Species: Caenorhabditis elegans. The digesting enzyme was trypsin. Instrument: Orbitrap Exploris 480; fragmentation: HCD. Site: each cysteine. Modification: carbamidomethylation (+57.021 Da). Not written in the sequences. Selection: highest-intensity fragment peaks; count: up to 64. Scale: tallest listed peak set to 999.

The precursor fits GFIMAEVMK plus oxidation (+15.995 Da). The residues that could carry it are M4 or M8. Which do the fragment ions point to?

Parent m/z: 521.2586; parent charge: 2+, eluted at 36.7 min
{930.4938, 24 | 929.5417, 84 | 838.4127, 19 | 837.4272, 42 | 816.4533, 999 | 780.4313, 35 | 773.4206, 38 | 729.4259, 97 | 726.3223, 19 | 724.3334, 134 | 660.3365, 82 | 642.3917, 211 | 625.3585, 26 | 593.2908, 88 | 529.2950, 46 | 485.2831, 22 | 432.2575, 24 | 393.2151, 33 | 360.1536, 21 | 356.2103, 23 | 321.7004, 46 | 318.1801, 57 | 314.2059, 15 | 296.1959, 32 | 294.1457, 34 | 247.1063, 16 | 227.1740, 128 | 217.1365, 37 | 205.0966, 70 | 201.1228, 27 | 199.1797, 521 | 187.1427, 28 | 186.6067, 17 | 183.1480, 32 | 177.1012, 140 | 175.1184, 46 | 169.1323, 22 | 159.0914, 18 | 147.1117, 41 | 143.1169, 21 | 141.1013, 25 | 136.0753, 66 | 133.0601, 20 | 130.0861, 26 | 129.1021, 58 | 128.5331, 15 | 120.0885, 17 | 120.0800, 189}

The ion evidence from y2 at 294.1457, y3 at 393.2151 and y5 at 593.2908 matches a modified M8 and not a modification on M4. The modified site is M8, giving GFIMAEVM[+15.9949]K.

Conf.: firm
Assigned peaks:
imm F 120.0800
a2 177.1012
y6 724.3334
y5 593.2908
y6-CH4SO 660.3365
b2 205.0966
y1-H2O 129.1021
b3 318.1801
y5-CH4SO 529.2950
y7 837.4272
y1 147.1117
y7-CH4SO 773.4206
y2 294.1457
y3 393.2151
y1-NH3 130.0861